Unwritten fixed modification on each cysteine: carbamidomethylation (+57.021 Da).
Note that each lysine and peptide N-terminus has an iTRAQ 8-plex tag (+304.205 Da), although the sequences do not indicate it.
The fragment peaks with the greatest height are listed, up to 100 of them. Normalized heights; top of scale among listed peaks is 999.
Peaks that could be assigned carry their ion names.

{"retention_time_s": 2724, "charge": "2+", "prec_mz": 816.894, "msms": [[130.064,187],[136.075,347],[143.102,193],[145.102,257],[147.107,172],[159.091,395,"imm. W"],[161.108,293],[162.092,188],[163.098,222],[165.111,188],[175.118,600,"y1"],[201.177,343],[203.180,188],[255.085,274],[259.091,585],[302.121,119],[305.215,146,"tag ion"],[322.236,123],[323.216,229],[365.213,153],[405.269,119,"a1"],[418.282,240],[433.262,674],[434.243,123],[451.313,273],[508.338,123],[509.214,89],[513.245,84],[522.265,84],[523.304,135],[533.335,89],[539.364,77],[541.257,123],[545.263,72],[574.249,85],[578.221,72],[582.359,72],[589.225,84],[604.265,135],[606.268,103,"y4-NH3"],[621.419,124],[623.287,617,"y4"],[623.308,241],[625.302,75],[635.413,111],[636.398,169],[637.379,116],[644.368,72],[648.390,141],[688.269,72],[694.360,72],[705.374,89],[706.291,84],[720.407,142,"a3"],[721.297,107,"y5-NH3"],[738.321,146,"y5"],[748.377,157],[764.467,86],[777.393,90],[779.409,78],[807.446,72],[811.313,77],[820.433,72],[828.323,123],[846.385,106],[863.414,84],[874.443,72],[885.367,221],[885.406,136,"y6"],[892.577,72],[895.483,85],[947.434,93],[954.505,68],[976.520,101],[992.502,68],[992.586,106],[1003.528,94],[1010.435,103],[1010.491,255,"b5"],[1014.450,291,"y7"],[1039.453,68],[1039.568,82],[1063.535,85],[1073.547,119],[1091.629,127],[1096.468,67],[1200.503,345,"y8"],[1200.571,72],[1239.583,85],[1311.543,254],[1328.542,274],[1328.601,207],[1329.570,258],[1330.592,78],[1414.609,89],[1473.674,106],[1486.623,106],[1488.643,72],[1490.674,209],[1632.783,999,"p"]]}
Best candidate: QWEFDWFDR, 99%
Formula: C71[13C]7H101N18[15N]O20
Measured neutral mass: 1631.773 Da
Residues the ladder does not order: W6-D8

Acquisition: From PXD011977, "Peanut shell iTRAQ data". The specimen is from Arachis hypogaea. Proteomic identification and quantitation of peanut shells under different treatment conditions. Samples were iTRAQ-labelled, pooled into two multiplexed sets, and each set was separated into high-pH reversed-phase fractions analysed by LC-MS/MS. Sample conditions: run type: fraction series; material: shell; extract: high-pH reversed-phase peptide fraction; itraq channels: mixed treatment conditions. Protease used: trypsin. Data acquired on TripleTOF 5600.